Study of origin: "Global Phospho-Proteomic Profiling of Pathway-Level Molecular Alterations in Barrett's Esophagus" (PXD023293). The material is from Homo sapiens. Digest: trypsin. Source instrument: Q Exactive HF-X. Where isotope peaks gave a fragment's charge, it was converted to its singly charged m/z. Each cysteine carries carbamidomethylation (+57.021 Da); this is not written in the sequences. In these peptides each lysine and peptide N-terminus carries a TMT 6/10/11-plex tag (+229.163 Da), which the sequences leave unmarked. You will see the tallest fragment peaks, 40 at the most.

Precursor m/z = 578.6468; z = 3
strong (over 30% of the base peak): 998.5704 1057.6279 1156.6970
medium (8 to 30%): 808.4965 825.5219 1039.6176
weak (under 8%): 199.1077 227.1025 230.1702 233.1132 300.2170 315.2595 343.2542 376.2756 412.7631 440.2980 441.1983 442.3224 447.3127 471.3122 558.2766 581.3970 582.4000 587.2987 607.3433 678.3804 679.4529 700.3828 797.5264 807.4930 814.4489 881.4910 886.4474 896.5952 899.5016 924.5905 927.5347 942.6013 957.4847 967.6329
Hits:
#1 QDNIADAVACAK (confidence 0.90)
Mods: only the fixed ones
Elemental formula: C67[13C]8H126N18[15N]2O24S
Calculated monoisotopic mass: 1732.9184 Da
Mass error: +0.1 ppm
Protein match: Lysozyme C (LYZ, P61626)
Protein positions: 104-115
Taxon: Homo sapiens
Measured neutral mass: 1732.919 Da
Cleavage: one end was not made by the enzyme
Ion assignments: 230.1702 = cleaved tag, 376.2756 = y1, 447.3127 = y2, 587.2987 = b3, 607.3433 = y3, 678.3804 = y4, 700.3828 = b4, 886.4474 = b6, 957.4847 = b7